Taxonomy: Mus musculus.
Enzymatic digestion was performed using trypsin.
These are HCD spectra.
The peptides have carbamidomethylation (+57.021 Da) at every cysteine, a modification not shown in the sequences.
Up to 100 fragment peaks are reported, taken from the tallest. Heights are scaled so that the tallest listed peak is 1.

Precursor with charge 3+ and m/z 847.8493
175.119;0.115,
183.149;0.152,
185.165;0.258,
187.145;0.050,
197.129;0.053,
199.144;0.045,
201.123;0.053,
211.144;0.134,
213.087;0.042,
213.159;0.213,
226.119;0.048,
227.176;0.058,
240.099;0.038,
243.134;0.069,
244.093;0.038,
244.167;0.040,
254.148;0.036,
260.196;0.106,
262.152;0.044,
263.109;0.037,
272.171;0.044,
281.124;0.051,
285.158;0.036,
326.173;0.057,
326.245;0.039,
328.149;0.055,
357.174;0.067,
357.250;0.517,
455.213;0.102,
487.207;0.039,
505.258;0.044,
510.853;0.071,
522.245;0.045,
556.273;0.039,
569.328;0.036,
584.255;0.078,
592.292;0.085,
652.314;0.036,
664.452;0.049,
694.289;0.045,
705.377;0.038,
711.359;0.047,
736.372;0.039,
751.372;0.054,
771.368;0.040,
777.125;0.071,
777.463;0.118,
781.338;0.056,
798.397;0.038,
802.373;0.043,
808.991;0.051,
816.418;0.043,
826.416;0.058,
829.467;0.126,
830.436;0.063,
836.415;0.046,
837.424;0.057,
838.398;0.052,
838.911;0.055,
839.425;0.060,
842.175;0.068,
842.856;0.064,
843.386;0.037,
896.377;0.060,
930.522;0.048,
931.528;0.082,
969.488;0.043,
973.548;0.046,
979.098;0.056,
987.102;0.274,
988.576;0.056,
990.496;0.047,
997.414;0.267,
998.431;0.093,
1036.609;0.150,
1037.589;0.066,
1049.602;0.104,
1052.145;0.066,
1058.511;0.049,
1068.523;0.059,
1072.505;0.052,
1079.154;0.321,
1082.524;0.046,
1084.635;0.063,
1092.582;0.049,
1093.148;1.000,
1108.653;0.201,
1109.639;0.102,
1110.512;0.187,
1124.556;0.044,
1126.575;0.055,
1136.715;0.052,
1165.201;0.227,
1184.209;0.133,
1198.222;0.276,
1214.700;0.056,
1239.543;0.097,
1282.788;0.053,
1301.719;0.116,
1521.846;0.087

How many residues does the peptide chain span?
It contains 22 residues.

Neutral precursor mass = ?
Multiplying (m/z − 1.00728) by 3 gives a neutral mass of 2540.526 Da.

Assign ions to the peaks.
b19^2 (1093.148); y3 (357.250); b21^2 (1198.222); y17^2 (987.102); a2 (185.165); y20^2 (1165.201); b2 (213.159); y19^2 (1108.653); LP-CO internal (183.149); b18^2 (1036.609); LP internal (211.144); y2 (260.196); b9 (1049.602); b13 (1521.846); b16^2 (931.528); y9^2 (510.853); p-NH3^3 (842.175); b19-NH3^2 (1084.635); LI internal (227.176); y11 (1282.788); b3 (326.245); NE internal (244.093); b5 (569.328)

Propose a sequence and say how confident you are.
LVINEPNRLPLFDAIRPLIPLK [very strong]

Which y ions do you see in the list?
y2, y3, y9, y11, y17, y19 and y20.

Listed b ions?
b2, b3, b5, b9, b13, b16, b18, b19 and b21.

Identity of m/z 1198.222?
The signal at m/z 1198.222 corresponds to b21^2, namely the first 21 residues (LVINEPNRLPLFDAIRPLIPL), charge 2+.